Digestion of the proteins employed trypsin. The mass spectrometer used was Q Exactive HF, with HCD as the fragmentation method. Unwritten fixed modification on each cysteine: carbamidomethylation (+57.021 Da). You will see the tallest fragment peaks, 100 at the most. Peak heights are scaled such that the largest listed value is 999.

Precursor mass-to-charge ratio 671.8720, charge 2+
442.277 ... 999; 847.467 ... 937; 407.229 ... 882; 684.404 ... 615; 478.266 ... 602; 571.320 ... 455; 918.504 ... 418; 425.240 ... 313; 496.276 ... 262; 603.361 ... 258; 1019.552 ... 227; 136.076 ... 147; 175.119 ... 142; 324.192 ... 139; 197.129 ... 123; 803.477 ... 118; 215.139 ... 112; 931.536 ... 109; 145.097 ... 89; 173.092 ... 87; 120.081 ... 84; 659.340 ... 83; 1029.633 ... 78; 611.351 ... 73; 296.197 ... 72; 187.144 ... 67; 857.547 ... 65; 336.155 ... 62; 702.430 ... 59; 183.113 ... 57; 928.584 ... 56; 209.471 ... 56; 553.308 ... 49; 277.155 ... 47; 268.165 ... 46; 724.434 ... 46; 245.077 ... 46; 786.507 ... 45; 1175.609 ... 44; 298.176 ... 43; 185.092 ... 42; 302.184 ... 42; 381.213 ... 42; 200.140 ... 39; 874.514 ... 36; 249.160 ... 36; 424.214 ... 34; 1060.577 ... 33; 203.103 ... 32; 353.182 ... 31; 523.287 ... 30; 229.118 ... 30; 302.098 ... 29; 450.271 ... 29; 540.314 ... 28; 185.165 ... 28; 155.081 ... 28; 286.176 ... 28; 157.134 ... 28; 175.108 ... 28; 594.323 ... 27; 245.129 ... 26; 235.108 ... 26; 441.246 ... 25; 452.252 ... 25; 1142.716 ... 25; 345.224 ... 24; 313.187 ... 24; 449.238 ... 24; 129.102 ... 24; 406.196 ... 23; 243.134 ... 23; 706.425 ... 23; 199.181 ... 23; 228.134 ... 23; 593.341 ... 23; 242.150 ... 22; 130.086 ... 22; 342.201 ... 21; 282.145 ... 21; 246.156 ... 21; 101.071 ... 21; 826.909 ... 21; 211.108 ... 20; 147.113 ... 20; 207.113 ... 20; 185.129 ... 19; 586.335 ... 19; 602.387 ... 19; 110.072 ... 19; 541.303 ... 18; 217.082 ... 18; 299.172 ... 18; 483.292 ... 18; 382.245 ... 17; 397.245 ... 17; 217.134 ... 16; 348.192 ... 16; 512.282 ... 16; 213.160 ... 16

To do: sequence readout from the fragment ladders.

The precursor at m/z 671.8720, charge 2+, has a neutral mass of 1341.729 Da.

y series, read from the C-terminus, starting from water plus a proton (19.018):
y1 175.119: +156.101 = R
y3 345.224: +170.105 = a gap that may be A + V, or G + L/I (this step gives no order)
y4 442.277: +97.053 = P
y5 571.320: +129.043 = E
y6 684.404: +113.084 = L/I
y7 847.467: +163.063 = Y
y8 918.504: +71.037 = A
y9 1019.552: +101.048 = T
MH+ minus the last y ion: 323.18 = a stretch that the mass alone does not identify

From a start of one proton (1.007), the b ions read from the N-terminal end:
b? 211.108: +210.101 = a stretch that the mass alone does not identify
b? 324.192: +113.084 = L/I
b? 425.240: +101.048 = T
b? 496.276: +71.036 = A
b? 659.340: +163.064 = Y

Combined: [210.101 Da]LTAYLEP[170.105 Da]R. These steps give only the mass of each gap. L = Leu or Ile.

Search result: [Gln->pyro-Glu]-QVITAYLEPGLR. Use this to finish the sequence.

[Gln->pyro-Glu]-QV accounts for the 210.101 gap (calc. 210.100).
GL accounts for the 170.105 gap (calc. 170.106).
The peptide's calculated mass is 1341.729 Da.

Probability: 0.99
Peaks accounted for: 442.277 is y4, 847.467 is y7, 407.229 is b4-H2O, 684.404 is y6, 478.266 is b5-H2O, 571.320 is y5, 918.504 is y8, 425.240 is b4, 496.276 is b5, 1019.552 is y9, 136.076 is Imm-Y, 175.119 is y1, 324.192 is b3, 197.129 is internal-IT-H2O, 215.139 is internal-IT, 145.097 is internal-TA-CO, 173.092 is internal-TA, 659.340 is b6, 296.197 is a3, 187.144 is internal-IT-CO, 336.155 is internal-TAY, 183.113 is a2, 553.308 is y5-H2O, 277.155 is internal-YL, 268.165 is internal-PGL, 249.160 is internal-YL-CO, 185.165 is internal-VI-CO, 155.081 is internal-PG, 286.176 is internal-ITA, 235.108 is internal-AY, 345.224 is y3, 449.238 is internal-ITAY, 406.196 is internal-YLE, 243.134 is internal-LE, 101.071 is Imm-Q, 211.108 is b2, 207.113 is internal-AY-CO, 397.245 is a4, 348.192 is internal-AYL, 213.160 is internal-VI